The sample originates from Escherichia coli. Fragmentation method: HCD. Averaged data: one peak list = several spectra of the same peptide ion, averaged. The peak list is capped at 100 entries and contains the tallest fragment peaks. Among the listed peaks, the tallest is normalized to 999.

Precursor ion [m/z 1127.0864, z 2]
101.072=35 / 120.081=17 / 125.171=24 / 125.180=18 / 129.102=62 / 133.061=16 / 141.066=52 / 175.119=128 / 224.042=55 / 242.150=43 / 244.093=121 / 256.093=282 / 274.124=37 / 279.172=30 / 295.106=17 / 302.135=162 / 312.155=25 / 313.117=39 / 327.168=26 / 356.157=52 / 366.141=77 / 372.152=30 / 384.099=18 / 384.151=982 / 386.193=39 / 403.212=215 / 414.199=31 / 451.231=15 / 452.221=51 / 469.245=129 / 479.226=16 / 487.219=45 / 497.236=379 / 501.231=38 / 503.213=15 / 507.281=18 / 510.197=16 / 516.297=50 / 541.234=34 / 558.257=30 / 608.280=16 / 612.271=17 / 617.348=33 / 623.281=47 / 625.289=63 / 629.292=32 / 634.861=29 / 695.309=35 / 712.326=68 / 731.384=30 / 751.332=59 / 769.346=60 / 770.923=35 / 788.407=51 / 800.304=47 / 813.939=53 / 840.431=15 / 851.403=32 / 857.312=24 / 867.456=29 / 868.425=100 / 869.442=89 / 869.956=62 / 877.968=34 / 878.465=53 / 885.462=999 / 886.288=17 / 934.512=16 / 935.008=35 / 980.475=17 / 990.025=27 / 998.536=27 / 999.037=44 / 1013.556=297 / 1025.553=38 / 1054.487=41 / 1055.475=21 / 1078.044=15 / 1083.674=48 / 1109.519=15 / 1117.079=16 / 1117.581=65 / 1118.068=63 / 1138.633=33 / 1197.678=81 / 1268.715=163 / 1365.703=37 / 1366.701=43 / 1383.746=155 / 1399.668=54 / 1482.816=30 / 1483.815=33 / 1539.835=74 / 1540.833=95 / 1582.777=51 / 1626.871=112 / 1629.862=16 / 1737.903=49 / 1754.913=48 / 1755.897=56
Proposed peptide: AGDQI[Methyl]QSGVDAAIKPGNTLPMR
Match confidence: 0.99
Could also be: -
Modifications: methylation on I5; Calculated monoisotopic mass: 2252.1583 Da; Intensity explained: 43%; Species: Escherichia coli; Order not fixed by the main ion series: A1-D3, A12-I13, P20-M21
Ions assigned: 885.46 y8, 1013.56 y9, 403.21 y3, 1268.72 y12, 1383.75 y13, 175.12 y1, 244.09 b3, 1626.87 y16, 1540.83 y15 isotope, 869.44 b18++, 1197.68 y11, 1539.84 y15, 869.96 b18++ isotope, 1755.90 y17 isotope, 813.94 y16++, 878.47 y17++ isotope, 788.41 y7, 516.30 y4, 1754.91 y17, 101.07 a2, 877.97 y17++, 1483.82 y14 isotope, 617.35 y5, 1482.82 y14, 731.38 y6, 372.15 b4, 634.86 y12++, 867.46 y8-H2O, 1109.52 b12-H2O